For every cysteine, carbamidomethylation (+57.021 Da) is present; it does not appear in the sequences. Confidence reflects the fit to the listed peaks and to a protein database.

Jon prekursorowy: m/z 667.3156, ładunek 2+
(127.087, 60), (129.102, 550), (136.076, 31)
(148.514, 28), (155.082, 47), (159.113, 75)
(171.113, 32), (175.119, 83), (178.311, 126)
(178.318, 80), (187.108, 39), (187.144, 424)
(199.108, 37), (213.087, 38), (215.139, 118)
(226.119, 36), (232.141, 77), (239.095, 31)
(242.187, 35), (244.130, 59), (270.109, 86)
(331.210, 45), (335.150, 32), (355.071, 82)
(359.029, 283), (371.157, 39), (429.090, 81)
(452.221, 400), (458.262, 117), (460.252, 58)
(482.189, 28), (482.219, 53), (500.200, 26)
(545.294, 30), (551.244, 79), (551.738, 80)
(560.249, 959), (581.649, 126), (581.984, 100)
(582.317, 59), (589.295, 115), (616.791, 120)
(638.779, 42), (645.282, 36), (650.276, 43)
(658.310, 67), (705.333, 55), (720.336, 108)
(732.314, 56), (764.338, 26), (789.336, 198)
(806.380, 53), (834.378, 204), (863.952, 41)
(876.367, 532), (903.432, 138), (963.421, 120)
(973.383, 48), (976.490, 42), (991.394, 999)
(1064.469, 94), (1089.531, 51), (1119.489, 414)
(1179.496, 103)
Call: TLKDSGSYFCR (confidence 0.99)
Modifications: only the fixed ones | Molecular formula: C57H88N16O19S | Calculated mass: 1332.6132 Da | Error: +2.6 ppm | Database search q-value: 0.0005 | Measured neutral mass: 1332.617 Da | Peptide ends: one end was not made by the enzyme | Residues whose order the peaks leave open: none
Fragment ions:
| m/z | ion |
|---|---|
| 136.08 | Y immonium |
| 175.12 | y1 |
| 187.14 | a2 |
| 215.14 | b2 |
| 242.19 | int. LK |
| 244.13 | int. KD |
| 335.15 | y2 |
| 458.26 | b4 |
| 482.22 | y3 |
| 545.29 | b5 |
| 551.24 | y9-H2O^2 |
| 551.74 | y9-NH3^2 |
| 560.25 | y9^2 |
| 616.79 | y10^2 |
| 645.28 | y4 |
| 658.31 | p-H2O^2 |
| 732.31 | y5 |
| 789.34 | y6 |
| 876.37 | y7 |
| 973.38 | y8-H2O |
| 991.39 | y8 |
| 1119.49 | y9 |

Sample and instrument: organism=Homo sapiens. The protein sample was treated with trypsin for digestion. MS/MS fragmentation: HCD.